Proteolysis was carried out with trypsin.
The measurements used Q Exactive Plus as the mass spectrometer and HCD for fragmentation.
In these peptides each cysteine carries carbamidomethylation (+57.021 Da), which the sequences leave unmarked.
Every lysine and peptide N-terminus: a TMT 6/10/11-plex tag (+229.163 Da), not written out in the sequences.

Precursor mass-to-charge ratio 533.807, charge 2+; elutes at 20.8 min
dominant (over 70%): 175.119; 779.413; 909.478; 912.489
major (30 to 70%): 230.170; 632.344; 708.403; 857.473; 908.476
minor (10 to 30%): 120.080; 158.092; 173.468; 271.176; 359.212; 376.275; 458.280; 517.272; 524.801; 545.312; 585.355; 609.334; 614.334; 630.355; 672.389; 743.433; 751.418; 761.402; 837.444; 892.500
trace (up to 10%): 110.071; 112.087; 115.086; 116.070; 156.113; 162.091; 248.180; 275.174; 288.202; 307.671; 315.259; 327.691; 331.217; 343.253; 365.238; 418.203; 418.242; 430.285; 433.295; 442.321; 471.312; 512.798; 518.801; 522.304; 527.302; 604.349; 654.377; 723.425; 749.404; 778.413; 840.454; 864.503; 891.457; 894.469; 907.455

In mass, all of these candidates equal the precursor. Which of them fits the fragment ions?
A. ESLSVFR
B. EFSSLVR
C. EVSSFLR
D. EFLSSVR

Select C (EVSSFLR).

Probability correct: 0.99
Peaks accounted for:
- 112.087: Imm-R-NH3
- 120.080: Imm-F
- 158.092: y(1)-NH3
- 175.119: y(1)
- 230.170: intact tag
- 271.176: y(2)-NH3
- 288.202: y(2)
- 331.217: a(1)
- 359.212: b(1)
- 418.242: y(3)-NH3
- 430.285: a(2)
- 458.280: b(2)
- 522.304: y(4)
- 524.801: precursor-H2O 2+
- 527.302: b(3)-H2O
- 545.312: b(3)
- 604.349: a(4)
- 609.334: y(5)
- 614.334: b(4)-H2O
- 632.344: b(4)
- 708.403: y(6)
- 751.418: a(5)
- 761.402: b(5)-H2O
- 779.413: b(5)
- 864.503: a(6)
- 892.500: b(6)